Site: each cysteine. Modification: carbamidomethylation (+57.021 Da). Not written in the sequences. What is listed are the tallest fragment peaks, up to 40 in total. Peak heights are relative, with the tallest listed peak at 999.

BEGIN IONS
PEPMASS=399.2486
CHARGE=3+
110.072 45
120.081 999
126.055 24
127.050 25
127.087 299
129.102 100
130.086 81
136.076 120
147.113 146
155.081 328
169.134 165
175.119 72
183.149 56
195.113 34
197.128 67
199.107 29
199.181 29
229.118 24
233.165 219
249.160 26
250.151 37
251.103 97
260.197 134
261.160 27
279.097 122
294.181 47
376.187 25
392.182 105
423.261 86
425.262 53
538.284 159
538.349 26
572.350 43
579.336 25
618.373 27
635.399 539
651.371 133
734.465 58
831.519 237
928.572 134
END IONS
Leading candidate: GPLPPVPLHLR
Match confidence: almost certain, 99%
Mods: none
Calculated mass: 1194.7237 Da
Precursor error: +0.2 ppm
Matched intensity: 38%
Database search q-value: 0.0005
Ion assignments:
635.40: y5
155.08: b2
127.09: a2
831.52: y7
928.57: y8
175.12: y1
734.47: y6
425.26: y3
294.18: int. PPV
110.07: Imm-H
618.37: y5-NH3
261.16: y4-NH3++
538.35: y4

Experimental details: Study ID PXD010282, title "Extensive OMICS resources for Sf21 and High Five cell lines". The study covers Spodoptera frugiperda and Trichoplusia ni. Sample conditions: strain: Sf21; material: cells; extract: tryptic peptides, high pH reversed-phase prefractionated; method: MaxQuant Andromeda peak list, HCD FTMS. The sample was digested using trypsin. Peaks come from MaxQuant's processed lists, in which most multiply charged fragments are given as 1+.